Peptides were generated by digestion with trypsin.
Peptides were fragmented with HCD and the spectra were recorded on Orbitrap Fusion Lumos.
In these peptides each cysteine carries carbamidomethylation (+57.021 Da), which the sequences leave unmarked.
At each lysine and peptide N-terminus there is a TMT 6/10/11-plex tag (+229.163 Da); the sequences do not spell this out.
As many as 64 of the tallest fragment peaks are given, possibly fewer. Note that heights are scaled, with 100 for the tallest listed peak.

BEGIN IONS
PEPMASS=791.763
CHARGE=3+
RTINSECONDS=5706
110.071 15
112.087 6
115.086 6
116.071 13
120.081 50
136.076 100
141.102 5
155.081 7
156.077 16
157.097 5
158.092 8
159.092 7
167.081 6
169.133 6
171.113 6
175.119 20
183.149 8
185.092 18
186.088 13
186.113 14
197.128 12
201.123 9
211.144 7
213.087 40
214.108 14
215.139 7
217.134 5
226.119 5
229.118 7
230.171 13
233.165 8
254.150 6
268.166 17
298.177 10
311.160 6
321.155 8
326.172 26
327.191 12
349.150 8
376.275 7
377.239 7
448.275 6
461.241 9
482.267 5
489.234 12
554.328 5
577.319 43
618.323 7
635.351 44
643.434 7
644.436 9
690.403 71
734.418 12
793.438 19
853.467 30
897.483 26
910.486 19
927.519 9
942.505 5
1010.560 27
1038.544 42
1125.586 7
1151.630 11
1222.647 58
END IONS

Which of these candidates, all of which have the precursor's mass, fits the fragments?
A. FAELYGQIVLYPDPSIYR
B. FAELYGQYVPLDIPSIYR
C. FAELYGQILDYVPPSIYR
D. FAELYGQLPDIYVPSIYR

D, which is FAELYGQLPDIYVPSIYR. Matched b and y ion counts: 11 for A, 9 for B, 11 for C and 15 for D.

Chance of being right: 99%
Peak assignments: immonium R-NH3 (112.087), immonium F (120.081), immonium Y (136.076), internal PS-CO (157.097), y1-NH3 (158.092), internal PS-H2O (167.081), internal VP-CO (169.133), y1 (175.119), internal LP-CO (183.149), internal PS (185.092), internal GQ (186.088), internal VP (197.128), internal SI (201.123), internal LP (211.144), internal PD (213.087), internal DI (229.118), cleaved tag (230.171), internal PSI (298.177), y2-NH3 (321.155), internal LPD (326.172), internal YGQ (349.150), b1 (377.239), b2 (448.275), internal PSIY (461.241), internal PDIY (489.234), b3 (577.319), y5-NH3 (618.323), y5 (635.351), b4 (690.403), y6 (734.418), b5 (853.467), y7 (897.483), b6 (910.486), y8 (1010.560), b7 (1038.544), y9 (1125.586), b8 (1151.630), y10 (1222.647)